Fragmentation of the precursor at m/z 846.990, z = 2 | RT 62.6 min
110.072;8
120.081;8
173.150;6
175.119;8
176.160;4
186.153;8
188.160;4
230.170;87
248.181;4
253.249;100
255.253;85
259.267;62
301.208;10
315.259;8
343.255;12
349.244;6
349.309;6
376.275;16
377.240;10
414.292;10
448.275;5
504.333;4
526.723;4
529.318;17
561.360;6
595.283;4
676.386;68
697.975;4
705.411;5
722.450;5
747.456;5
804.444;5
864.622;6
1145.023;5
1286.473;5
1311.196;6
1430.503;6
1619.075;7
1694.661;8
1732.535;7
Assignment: (tmt)-LADFGAAISGANK(tmt) (0.99)
Mods: a TMT 6/10/11-plex tag on the N-terminus and a TMT 6/10/11-plex tag on K13; Elemental formula: C70[13C]8H127N17[15N]2O22; Theoretical neutral mass: 1691.9612 Da; Precursor neutral mass: 1691.965 Da; Residues whose order the peaks leave open: G5-A6, A7-I8, S9-G10, A11-N12
Interpreted peaks: imm. F (120.081); tag ion (230.170); a1 (315.259); b1 (343.255); y1 (376.275); b2 (414.292); b3 (529.318); y3 (561.360); b4 (676.386); y5 (705.411); b6 (804.444)

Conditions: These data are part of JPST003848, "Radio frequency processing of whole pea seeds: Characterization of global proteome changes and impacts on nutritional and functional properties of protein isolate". Sample origin: Lathyrus oleraceus subsp. oleraceus. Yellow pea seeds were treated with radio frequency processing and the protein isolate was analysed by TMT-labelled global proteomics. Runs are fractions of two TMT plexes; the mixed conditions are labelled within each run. Conditions of this sample: material: seed protein isolate. The digesting enzyme was trypsin. For these measurements the instrument was Q Exactive.